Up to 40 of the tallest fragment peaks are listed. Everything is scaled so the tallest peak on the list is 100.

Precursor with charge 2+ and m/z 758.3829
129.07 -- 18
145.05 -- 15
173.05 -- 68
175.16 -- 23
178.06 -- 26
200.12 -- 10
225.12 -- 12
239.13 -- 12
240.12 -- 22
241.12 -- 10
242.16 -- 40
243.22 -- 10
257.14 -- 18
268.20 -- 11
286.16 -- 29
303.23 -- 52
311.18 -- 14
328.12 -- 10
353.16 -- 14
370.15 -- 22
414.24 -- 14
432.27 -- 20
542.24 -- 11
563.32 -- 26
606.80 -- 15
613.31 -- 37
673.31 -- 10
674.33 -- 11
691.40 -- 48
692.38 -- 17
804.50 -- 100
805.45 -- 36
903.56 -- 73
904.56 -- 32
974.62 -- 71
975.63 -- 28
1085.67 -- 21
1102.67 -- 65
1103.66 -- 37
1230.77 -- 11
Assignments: 175.16 (y1 +R), 303.23 (y2 +Q), 432.27 (y3 +E), 563.32 (y4 +M), 691.40 (y5 +Q), 804.50 (y6 +L), 903.56 (y7 +V), 974.62 (y8 +A), 1102.67 (y9 +Q), 1230.77 (y10 +Q), 173.05 (b1 +(carb)-E), 286.16 (b2 +L), 414.24 (b3 +Q), 542.24 (b4 +Q), 613.31 (b5 +A), 673.31 (y5-H2O), 674.33 (y5-NH3), 1085.67 (y9-NH3), 268.20 (b2-H2O), 145.05 (a1), 692.38 (y5 isotope), 805.45 (y6 isotope), 904.56 (y7 isotope), 975.63 (y8 isotope), 1103.66 (y9 isotope)
Assignment: (carb)-ELQQAVLQMEQR
P(correct): 90%
Precursor mass error: +0.1 ppm | Share of listed intensity explained: 77% | Bonds covered: 11 of 11 | Precursor neutral mass: 1514.751 Da | Stretches of unproven order: none

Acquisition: The protease here was trypsin. Fragmentation = HCD. MS2 resolution: low (0.5 m/z tolerance).